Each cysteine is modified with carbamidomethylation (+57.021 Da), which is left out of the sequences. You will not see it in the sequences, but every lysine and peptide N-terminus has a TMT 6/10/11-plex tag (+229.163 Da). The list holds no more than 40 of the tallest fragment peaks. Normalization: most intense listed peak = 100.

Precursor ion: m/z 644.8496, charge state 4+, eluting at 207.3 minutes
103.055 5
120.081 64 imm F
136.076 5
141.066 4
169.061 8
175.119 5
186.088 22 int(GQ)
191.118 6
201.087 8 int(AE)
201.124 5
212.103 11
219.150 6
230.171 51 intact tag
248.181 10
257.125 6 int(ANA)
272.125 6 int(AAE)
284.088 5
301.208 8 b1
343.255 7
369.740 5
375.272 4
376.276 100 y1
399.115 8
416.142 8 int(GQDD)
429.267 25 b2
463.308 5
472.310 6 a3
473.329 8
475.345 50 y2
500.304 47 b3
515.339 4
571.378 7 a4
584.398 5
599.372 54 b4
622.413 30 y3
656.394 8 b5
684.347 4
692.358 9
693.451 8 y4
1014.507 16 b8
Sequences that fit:
- AQAVGQDDLANAASAAEAAFVK (fairly confident, 90%)
Modifications: only the fixed ones; Chemical formula: C106[13C]8H184N28[15N]2O37; Share of listed intensity explained: 80%; Bonds covered: 10 of 21; Species: Emiliania huxleyi; Measured neutral mass: 2575.369 Da

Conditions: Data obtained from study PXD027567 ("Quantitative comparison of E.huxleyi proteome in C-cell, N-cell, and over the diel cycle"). The sample derives from Emiliania huxleyi. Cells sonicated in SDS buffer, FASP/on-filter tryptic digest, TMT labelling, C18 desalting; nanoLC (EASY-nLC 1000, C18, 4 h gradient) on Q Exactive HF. Enzyme used for proteolysis: trypsin. Instrument: Q Exactive HF (fragmentation by HCD).